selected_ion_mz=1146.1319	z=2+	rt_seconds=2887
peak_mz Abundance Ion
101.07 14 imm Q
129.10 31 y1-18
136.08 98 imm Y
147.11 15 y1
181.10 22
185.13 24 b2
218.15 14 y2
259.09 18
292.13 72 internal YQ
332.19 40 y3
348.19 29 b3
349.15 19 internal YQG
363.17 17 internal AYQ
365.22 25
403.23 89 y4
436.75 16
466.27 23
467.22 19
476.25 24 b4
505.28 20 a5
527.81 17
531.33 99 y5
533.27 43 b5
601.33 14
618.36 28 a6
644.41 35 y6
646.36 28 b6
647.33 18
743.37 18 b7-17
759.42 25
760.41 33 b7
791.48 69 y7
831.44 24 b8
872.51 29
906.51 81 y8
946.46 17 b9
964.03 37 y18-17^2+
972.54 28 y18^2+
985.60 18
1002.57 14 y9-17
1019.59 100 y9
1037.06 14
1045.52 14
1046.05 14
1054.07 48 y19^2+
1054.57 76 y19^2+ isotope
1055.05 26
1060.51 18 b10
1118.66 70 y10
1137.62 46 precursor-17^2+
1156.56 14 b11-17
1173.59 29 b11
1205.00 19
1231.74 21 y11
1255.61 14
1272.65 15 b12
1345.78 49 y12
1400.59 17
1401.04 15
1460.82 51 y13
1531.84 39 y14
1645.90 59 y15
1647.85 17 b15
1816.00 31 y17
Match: LAYQGLNADNLVIDFIKANAK (prob. 99%)
Formula: C104H167N27O31
Calculated mass: 2290.2321 Da
Precursor error: +7.5 ppm
Bonds covered: 19 of 20
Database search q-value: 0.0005
Order taken from the database: L1-A2

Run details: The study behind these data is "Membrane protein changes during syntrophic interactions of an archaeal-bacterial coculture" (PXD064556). Organisms in this study: Nitratidesulfovibrio vulgaris str. Hildenborough and Methanococcus maripaludis S2. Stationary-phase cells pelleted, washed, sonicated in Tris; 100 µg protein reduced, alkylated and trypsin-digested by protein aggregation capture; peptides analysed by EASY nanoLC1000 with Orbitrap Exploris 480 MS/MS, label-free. The digestion used trypsin. The peptide ions were fragmented by HCD; the mass spectrometer was Orbitrap Exploris 480.